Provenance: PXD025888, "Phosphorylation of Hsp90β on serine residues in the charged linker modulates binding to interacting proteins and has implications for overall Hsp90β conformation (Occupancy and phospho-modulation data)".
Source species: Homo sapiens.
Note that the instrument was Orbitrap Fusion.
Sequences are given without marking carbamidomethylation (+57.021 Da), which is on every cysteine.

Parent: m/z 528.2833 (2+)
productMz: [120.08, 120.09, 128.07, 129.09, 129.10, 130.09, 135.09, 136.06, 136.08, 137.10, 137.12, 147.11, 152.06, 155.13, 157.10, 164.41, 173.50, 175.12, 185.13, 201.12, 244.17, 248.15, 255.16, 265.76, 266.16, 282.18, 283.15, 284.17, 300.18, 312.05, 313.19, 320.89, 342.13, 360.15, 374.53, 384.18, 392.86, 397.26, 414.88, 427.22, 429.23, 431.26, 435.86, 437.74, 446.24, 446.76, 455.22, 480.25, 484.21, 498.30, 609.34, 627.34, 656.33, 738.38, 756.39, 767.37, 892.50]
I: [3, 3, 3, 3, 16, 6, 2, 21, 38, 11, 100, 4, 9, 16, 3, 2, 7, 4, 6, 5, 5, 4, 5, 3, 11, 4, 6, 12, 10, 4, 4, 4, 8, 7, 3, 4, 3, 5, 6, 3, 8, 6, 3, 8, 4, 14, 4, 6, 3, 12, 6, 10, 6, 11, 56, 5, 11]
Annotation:
y1 155.13
y2 284.17
y3 397.26
y4 498.30
y5 627.34
y6 756.39
y7 892.50
y7^2+ 446.76
b2 300.18
b3 429.23
y1-H2O 137.12
y2-H2O 266.16
y5-H2O 609.34
y6-H2O 738.38
y7-H2O^2+ 437.74
b2-NH3 283.15
int(EET-H2O) 342.13
int(EET) 360.15
imm Y 136.08
Hits:
1. YK(+8)EETIEK(+8) [99%]
Formula: C34[13C]12H74N6[15N]4O17 | Matched intensity: 64% | Protein match: Large ribosomal subunit protein uL24 (RPL26, P61254) | Position in protein: 135-142 | Protein's organism: Homo sapiens | Measured neutral mass: 1054.552 Da | Residues whose order the peaks leave open: none